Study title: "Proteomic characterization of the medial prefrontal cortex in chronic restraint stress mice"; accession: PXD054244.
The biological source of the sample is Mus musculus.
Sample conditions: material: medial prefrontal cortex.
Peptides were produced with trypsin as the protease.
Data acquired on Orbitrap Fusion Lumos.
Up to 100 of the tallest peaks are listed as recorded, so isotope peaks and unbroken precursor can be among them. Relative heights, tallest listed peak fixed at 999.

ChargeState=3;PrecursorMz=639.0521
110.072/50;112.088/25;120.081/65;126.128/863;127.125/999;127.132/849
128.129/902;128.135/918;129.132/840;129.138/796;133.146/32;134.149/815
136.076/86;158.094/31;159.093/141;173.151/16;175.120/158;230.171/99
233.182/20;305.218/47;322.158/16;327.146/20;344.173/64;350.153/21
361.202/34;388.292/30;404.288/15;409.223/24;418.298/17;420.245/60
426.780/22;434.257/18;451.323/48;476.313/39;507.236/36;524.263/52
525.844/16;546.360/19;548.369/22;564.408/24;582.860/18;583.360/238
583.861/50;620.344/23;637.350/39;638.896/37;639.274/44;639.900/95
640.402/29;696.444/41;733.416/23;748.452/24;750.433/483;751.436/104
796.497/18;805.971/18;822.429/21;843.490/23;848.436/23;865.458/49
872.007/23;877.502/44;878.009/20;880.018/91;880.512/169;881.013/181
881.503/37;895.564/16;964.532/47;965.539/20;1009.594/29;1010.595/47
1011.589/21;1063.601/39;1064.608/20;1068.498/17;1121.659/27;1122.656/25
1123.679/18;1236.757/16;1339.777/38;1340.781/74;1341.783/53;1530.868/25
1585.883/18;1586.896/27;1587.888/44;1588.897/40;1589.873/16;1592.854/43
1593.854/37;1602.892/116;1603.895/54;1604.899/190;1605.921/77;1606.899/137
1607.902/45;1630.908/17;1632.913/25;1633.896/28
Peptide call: (+304.21)-DK(+304.21)VVDLLYWR
Confidence: 0.99
Calculated mass: 1914.1224 Da | Protein: Isoform C of Reticulon-4 (Rtn4, Q99P72-1) | Protein positions: 10-19 | Species: Mus musculus | Neutral mass: 1914.134 Da | Residues whose order the peaks leave open: none
Peak annotations:
175.12  y1
361.20  y2
524.26  y3
637.35  y4
750.43  y5
865.46  y6
964.53  y7
1063.60  y8
748.45  y9²⁺
420.25  b1
426.78  b2²⁺
476.31  b3²⁺
525.84  b4²⁺
583.36  b5²⁺
696.44  b7²⁺
158.09  y1-NH3
344.17  y2-NH3
507.24  y3-NH3
733.42  y5-NH3
848.44  y6-NH3
322.16  YW-CO internal
350.15  YW internal
112.09  imm R-NH3
136.08  imm Y
159.09  imm W
305.22  intact tag
126.13  reporter
127.13  reporter
127.13  reporter
128.13  reporter
128.14  reporter
129.13  reporter
129.14  reporter
133.15  reporter
134.15  reporter
583.86  b5²⁺ iso1
751.44  y5 iso1
965.54  y7 iso1
1064.61  y8 iso1